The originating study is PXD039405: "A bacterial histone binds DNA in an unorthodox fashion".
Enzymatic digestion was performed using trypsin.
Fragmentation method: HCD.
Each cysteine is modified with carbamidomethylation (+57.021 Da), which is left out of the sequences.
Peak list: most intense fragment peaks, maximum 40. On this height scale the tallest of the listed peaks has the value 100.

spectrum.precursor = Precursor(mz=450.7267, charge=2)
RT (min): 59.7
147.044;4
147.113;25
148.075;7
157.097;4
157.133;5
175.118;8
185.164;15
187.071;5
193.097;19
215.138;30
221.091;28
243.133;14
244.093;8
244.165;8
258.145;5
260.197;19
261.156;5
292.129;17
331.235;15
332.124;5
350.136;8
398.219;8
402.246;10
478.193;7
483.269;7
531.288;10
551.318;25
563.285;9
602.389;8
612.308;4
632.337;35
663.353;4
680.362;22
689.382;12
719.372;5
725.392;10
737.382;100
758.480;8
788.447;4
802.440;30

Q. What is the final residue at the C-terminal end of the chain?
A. K, lysine.

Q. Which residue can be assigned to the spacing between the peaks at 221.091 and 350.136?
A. The interval measures 129.045 and matches glutamate (E), residue mass 129.043.

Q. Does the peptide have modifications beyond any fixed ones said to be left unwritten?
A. No, nothing to report.

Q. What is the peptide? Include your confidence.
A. {"YGEGYALK": "firm, 99%"}

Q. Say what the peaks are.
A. y1 = 147.11, GE internal = 187.07, a2 = 193.10, b2 = 221.09, GEG internal = 244.09, y2 = 260.20, GYA internal = 292.13, y3 = 331.24, b3-H2O = 332.12, b3 = 350.14, y5 = 551.32, y6 = 680.36, y7-H2O = 719.37, y7 = 737.38

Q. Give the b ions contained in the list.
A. b2 and b3.

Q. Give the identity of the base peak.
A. m/z 737.382 is labelled y7, which refers to the last 7 residues (GEGYALK), charge 1+.

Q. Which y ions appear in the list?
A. y1, y2, y3, y5, y6 and y7.

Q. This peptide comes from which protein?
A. Peptidase C1A papain C-terminal domain-containing protein (B9G79_17825, A0A1Z3NCY1, Bdellovibrio bacteriovorus), residues 31 to 38.